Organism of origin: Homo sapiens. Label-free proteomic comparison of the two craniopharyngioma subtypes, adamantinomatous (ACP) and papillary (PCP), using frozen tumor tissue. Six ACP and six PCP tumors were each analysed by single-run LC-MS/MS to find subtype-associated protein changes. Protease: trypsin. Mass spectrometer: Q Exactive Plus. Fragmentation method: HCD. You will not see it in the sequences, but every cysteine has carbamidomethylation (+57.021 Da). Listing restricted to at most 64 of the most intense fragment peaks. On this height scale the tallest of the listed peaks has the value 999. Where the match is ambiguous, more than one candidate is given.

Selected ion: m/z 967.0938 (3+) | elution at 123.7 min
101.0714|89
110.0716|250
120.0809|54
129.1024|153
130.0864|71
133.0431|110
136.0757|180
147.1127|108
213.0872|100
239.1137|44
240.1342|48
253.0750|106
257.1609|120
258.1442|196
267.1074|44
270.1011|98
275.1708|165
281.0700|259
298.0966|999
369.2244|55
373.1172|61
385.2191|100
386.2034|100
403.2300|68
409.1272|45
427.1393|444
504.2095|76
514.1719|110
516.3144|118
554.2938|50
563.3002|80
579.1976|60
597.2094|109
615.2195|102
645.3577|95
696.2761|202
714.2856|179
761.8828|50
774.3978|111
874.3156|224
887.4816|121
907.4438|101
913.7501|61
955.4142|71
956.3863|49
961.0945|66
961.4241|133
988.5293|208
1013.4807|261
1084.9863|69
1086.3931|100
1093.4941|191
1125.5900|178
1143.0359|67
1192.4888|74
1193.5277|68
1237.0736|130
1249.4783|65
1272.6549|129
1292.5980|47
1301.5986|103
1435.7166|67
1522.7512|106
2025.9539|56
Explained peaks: 147.1127 y1 +K | 275.1708 y2 +Q | 403.2300 y3 +Q | 516.3144 y4 +L | 645.3577 y5 +E | 774.3978 y6 +E | 887.4816 y7 +I | 988.5293 y8 +T | 1125.5900 y9 +H | 563.3002 y9++ | 1272.6549 y10 +F | 1435.7166 y11 +Y | 1522.7512 y12 +S | 761.8828 y12++ | 907.4438 y14++ +YQ | 2025.9539 y16 +PD | 1013.4807 y16++ | 1093.4941 y17++ +C | 1143.0359 y18++ +V | 1237.0736 y20++ +ST | 1301.5986 y21++ +E | 913.7501 y22+++ +H | 298.0966 b2 +CH | 427.1393 b3 +E | 514.1719 b4 +S | 615.2195 b5 +T | 714.2856 b6 +V | 874.3156 b7 +C | 1086.3931 b9 +PD | 956.3863 b15++ | 1192.4888 b19++ | 129.1024 y1-H2O | 130.0864 y1-NH3 | 257.1609 y2-H2O | 258.1442 y2-NH3 | 385.2191 y3-H2O | 386.2034 y3-NH3 | 554.2938 y9-H2O++ | 1084.9863 y17-NH3++ | 1292.5980 y21-H2O++ | 409.1272 b3-H2O | 597.2094 b5-H2O | 696.2761 b6-H2O | 133.0431 a1 | 270.1011 a2 | 961.0945 parent-H2O+++ | 961.4241 parent-NH3+++ | 213.0872 internal PD | 239.1137 internal HT | 267.1074 internal HE | 373.1172 internal CPD | 504.2095 internal PDYQ | 101.0714 imm. Q | 110.0716 imm. H | 120.0809 imm. F | 136.0757 imm. Y
Top candidate: CHESTVCPDYQSYFHTIEELQQK
Confidence in the match: 99%
Other candidates: none
Modifications: only the fixed ones
Share of listed intensity explained: 91%
Backbone bonds with an ion: 20 of 22
From protein: Keratin, type I cuticular Ha8 (KRT38, O76015)
Protein positions: 142-164
Taxon: Homo sapiens
Stretches of unproven order: P8-D9, Y10-Q11